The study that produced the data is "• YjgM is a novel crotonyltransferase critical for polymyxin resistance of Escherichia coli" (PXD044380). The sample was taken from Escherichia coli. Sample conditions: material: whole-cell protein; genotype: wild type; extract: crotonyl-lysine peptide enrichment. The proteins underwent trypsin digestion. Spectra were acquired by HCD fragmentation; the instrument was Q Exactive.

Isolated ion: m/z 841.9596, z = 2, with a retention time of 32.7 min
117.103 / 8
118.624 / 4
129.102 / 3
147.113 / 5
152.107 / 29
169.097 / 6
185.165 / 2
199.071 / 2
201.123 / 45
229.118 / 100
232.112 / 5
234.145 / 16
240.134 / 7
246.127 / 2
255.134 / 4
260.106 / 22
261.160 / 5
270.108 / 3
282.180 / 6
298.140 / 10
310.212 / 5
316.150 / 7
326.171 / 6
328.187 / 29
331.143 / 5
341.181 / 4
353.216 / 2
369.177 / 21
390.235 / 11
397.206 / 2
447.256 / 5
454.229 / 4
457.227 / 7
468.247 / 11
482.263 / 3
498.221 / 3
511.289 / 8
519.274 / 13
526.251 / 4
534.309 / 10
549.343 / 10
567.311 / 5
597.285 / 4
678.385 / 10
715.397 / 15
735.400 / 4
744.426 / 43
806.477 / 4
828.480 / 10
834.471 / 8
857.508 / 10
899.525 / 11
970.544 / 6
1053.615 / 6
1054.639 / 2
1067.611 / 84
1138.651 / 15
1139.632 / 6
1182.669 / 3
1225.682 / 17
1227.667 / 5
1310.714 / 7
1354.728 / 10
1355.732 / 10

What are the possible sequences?
VC(+57.02)LGAEK(+68.03)IPSINVSK, probability 99%

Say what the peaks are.
129.102 (y1-H2O), 147.113 (y1), 232.112 (a2), 234.145 (y2), 260.106 (b2), 447.256 (y4), 744.426 (y7), 857.508 (y8), 1182.669 (y10), 1310.714 (y12)

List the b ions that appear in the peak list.
b2.

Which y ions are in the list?
y1, y2, y4, y7, y8, y10 and y12.